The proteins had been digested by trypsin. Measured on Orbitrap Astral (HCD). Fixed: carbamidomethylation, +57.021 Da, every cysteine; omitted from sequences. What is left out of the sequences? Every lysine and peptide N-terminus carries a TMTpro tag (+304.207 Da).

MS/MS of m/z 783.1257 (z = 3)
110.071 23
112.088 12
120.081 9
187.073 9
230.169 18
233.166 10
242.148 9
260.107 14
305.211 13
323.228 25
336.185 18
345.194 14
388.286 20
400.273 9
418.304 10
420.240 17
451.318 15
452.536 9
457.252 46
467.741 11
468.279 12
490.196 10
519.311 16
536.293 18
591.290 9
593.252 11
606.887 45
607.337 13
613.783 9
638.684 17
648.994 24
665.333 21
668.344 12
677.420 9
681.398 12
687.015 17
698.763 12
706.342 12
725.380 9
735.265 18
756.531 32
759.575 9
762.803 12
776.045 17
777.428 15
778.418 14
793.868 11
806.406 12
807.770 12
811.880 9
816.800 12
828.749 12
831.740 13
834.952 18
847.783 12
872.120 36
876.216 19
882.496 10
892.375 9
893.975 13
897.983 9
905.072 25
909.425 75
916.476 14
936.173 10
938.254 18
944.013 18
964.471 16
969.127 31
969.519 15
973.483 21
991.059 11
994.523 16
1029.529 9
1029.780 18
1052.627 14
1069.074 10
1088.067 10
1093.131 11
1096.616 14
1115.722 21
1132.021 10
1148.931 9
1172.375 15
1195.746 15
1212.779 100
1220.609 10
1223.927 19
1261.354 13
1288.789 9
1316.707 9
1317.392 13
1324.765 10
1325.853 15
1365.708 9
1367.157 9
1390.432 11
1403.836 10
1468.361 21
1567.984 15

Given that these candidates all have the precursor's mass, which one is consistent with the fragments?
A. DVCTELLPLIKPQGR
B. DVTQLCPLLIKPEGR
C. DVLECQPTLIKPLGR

The answer is A, DVCTELLPLIKPQGR. b and y ions that find a matching peak: 9 for A, 2 for B and 2 for C.

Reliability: secure, 99%
Annotation: 1212.779 [y8] | 909.425 [b5] | 457.252 [y4] | 606.887 [y8++] | 756.531 [internal PLIK] | 1115.722 [y7] | 420.240 [b1] | 519.311 [b2] | 1325.853 [y9] | 1567.984 [y11] | 1195.746 [y8-NH3] | 305.211 [tag ion] | 112.088 [imm(R-NH3)] | 490.196 [internal VCTE]